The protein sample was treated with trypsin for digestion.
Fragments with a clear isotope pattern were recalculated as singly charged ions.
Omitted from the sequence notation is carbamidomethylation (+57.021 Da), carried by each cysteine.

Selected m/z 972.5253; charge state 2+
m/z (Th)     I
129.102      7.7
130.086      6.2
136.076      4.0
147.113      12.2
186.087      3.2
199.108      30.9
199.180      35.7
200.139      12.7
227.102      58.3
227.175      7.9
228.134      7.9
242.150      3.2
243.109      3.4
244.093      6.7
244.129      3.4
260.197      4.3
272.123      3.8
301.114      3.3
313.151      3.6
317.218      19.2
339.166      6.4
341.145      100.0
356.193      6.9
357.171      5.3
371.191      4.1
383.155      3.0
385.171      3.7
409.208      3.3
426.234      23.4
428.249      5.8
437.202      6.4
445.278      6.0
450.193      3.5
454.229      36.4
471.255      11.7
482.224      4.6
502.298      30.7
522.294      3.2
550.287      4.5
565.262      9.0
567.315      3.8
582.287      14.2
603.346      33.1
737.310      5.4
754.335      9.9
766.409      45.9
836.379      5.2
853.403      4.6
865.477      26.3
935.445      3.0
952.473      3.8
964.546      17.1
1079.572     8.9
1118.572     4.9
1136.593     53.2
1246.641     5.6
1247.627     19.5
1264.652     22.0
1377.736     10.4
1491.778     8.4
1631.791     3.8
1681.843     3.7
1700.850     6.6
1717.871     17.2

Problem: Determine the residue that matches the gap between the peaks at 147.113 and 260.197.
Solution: Here the gap is 113.084, a match for leucine or isoleucine (L/I) with its residue mass of 113.084.

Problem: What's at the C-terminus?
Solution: It is lysine (K).

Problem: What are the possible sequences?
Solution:
#1 LIPENLQGDVVYTGQGLK - 99%

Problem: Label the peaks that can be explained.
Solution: 129.102 [y1-H2O], 130.086 [y1-NH3], 136.076 [imm(Y)], 147.113 [y1], 186.087 [int. QG], 199.108 [int. PE-CO], 199.180 [a2], 200.139 [int. NL-CO], 227.102 [int. PE], 227.175 [b2], 228.134 [int. NL], 242.150 [int. LQ], 243.109 [int. GQG], 244.093 [int. EN], 260.197 [y2], 272.123 [int. GDV], 301.114 [int. QGD], 317.218 [y3], 341.145 [int. PEN], 356.193 [int. NLQ], 371.191 [int. GDVV], 428.249 [y4-NH3], 445.278 [y4], 454.229 [int. IPEN], 502.298 [y5], 550.287 [b5-NH3], 567.315 [b5], 582.287 [int. PENLQ], 603.346 [y6], 766.409 [y7], 865.477 [b8], 964.546 [y9], 1079.572 [b10], 1136.593 [y11], 1246.641 [y12-H2O], 1247.627 [y12-NH3], 1264.652 [y12], 1377.736 [y13], 1491.778 [y14], 1700.850 [y16-NH3], 1717.871 [y16]